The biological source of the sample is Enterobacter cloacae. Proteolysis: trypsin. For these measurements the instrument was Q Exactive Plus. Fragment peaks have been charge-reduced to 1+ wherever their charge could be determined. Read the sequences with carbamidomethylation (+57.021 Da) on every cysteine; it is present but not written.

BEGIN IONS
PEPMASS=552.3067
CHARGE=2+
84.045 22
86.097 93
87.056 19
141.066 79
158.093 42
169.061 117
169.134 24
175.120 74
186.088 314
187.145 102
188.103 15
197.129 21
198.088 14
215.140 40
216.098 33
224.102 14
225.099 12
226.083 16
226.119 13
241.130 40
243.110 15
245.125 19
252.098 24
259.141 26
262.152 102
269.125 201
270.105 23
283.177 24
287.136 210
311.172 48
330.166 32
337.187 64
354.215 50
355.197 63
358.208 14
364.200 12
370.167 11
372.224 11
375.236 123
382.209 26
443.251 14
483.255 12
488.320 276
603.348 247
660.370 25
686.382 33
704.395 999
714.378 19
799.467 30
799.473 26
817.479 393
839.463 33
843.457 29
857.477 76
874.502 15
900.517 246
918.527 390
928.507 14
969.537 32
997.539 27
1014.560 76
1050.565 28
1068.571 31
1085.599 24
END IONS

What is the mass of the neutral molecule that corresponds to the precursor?
1102.599 Da; that is (m/z − 1.00728) times 2.

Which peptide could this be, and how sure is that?
ANTLTDLLSR - very high

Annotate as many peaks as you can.
y1 +R 175.120, y2 +S 262.152, y3 +L 375.236, y4 +L 488.320, y5 +D 603.348, y6 +T 704.395, y7 +L 817.479, y8 +T 918.527, b2 +AN 186.088, b3 +T 287.136, y2-NH3 245.125, y3-NH3 358.208, y6-H2O 686.382, y7-H2O 799.467, y8-H2O 900.517, y9-H2O 1014.560, b2-NH3 169.061, b3-H2O 269.125, b4-H2O 382.209, b5-H2O 483.255, a2 158.093, a3 259.141, int(TL-CO) 187.145, int(NT-CO) 188.103, int(TL-H2O) 197.129, int(NT-H2O) 198.088, int(TL) 215.140, int(NT) 216.098, int(LTD) 330.166, int(LTDL) 443.251, immonium L/I 86.097, immonium N 87.056

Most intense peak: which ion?
mz=704.395; ion=y6; description=the last 6 residues (TDLLSR), charge 1+

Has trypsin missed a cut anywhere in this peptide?
It has none.